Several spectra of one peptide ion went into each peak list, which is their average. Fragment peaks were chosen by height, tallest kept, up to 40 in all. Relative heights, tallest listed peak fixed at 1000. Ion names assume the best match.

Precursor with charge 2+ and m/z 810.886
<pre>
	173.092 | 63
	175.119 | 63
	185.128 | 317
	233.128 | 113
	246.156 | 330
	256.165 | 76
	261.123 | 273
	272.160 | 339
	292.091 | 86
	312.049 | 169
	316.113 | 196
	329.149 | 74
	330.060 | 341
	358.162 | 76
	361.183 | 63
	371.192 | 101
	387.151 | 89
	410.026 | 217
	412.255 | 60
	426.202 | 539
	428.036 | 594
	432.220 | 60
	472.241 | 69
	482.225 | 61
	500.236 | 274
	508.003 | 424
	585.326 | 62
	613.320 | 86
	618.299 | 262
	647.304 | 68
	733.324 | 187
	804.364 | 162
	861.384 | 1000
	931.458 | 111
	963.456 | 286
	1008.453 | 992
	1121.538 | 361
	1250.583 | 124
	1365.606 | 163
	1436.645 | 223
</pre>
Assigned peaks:
175.119  y1+
246.156  y2+
361.183  y3+
432.220  y4+
618.299  y5+
733.324  y6+
804.364  y7+
861.384  y8+
1008.453  y9+
1121.538  y10+
1250.583  y11+
1365.606  y12+
1436.645  y13+
185.128  b2+
256.165  b3+
371.192  b4+
500.236  b5+
613.320  b6+
482.225  b5-H2O+
472.241  a5+
585.326  a6+
316.113  internal-ADE
358.162  internal-DEL
Call: AIADELFGADWADAR (0.99)
Modified residues: none | Molecular formula: C72H105N19O24 | Protein's organism: Escherichia coli | Order taken from the database: A1-I2

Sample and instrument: Biological source: Escherichia coli. Precursors were fragmented using HCD.